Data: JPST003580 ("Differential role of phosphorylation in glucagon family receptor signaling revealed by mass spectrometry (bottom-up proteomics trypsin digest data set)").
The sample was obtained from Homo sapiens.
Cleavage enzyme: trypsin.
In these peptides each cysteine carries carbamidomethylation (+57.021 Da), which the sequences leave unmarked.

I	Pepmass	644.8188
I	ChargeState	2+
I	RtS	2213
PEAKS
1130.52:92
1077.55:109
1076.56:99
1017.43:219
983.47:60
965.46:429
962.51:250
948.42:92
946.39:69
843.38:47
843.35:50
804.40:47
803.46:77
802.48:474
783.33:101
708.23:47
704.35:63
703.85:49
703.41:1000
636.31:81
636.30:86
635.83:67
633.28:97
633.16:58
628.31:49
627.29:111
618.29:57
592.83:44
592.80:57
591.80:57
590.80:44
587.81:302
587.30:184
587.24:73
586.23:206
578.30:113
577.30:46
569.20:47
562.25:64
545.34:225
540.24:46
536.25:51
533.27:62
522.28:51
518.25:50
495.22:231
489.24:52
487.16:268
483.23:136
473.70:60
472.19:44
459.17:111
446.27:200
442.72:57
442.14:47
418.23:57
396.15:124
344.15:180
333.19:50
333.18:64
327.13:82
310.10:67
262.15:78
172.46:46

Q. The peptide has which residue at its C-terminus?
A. Arginine (R).

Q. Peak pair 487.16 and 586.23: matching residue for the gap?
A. Between the peaks lies a gap of 99.07, matching valine (V), for which the residue mass is 99.07.

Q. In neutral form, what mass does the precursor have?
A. 1287.623 Da, obtained as 2 × (m/z − 1.00728).

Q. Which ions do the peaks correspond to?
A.
262.15,y2 +SR
333.19,y3 +A
446.27,y4 +L
545.34,y5 +V
703.41,y7 +GT
802.48,y8 +V
962.51,y9 +C
1076.56,y10 +N
587.30,y11²⁺ +P
327.13,b3 +DPN
487.16,b4 +C
586.23,b5 +V
843.38,b8 +GTV
578.30,y11-H2O²⁺
310.10,b3-NH3
569.20,b5-NH3
459.17,a4
636.31,precursor-NH3²⁺
1077.55,y10 13C

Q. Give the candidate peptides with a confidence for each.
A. DPNCVGTVLASR (99%)